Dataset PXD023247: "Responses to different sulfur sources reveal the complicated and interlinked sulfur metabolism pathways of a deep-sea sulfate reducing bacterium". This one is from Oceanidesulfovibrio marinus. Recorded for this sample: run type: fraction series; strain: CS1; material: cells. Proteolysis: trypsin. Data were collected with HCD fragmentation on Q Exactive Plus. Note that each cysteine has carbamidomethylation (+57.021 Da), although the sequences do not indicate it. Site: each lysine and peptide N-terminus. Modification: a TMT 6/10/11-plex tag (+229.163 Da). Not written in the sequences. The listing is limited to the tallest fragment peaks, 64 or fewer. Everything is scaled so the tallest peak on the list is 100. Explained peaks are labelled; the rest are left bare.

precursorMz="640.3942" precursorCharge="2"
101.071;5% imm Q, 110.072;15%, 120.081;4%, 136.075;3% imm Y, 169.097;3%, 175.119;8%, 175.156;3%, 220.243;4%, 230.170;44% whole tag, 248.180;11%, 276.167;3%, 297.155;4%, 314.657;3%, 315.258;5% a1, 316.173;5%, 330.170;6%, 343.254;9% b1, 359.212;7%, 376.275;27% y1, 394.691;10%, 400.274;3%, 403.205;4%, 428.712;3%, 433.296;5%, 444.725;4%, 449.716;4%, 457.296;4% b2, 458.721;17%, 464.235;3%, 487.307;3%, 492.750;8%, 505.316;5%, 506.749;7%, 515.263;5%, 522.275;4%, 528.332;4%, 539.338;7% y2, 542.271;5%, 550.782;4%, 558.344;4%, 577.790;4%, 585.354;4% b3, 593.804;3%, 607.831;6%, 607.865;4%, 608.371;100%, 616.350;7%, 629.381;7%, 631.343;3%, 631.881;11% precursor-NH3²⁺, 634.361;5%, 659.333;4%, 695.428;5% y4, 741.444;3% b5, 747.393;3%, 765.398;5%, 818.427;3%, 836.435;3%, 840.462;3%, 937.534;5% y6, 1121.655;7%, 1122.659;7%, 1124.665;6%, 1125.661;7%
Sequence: LNQGVYK (confidence 0.99)
Modifications: only the fixed ones; Mass error: +2.9 ppm; Measured neutral mass: 1278.774 Da; Order taken from the database: G4-V5